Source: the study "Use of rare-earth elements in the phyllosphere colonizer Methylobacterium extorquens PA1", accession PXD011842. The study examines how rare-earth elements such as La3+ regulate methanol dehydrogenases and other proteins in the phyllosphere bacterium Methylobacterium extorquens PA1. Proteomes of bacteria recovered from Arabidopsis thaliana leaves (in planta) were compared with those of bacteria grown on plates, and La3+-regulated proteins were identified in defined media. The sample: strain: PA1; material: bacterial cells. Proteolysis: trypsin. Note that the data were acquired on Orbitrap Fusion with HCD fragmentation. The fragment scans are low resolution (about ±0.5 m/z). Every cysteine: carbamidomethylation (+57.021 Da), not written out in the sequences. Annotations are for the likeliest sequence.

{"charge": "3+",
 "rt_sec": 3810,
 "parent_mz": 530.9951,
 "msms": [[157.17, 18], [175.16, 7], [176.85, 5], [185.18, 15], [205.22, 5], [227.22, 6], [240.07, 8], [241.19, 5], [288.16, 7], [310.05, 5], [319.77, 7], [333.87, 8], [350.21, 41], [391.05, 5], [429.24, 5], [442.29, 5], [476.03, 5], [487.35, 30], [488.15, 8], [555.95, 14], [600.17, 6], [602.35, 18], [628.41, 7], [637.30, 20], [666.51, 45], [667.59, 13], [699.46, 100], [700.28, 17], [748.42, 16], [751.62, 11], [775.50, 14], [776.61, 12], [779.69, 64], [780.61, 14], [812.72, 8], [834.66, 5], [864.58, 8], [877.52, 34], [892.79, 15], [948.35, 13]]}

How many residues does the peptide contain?
Its length is 14 residues.

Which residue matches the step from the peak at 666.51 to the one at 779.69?
The match is leucine or isoleucine (L/I): gap 113.18, residue mass 113.08.

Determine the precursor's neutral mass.
The calculation (m/z − 1.00728) × 3 returns 1589.963 Da.

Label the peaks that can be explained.
175.16 is y1 +R | 288.16 is y2 +L | 487.35 is y4 +AQ | 602.35 is y5 +D | 699.46 is y6 +P | 350.21 is y6 2+ | 812.72 is y7 +L | 666.51 is b6 | 333.87 is b6 2+ | 779.69 is b7 +I | 892.79 is b8 +L | 157.17 is y1-H2O | 667.59 is b6 isotope | 700.28 is y6 isotope | 780.61 is b7 isotope

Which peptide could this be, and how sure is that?
* TVRPLVILPDAQLR (99%)

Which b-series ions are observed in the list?
b6, b7 and b8.

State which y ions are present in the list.
y1, y2, y4, y5, y6 and y7.

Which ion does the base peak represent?
m/z 699.46 is assigned as y6, that is, the last 6 residues (PDAQLR), charge 1+.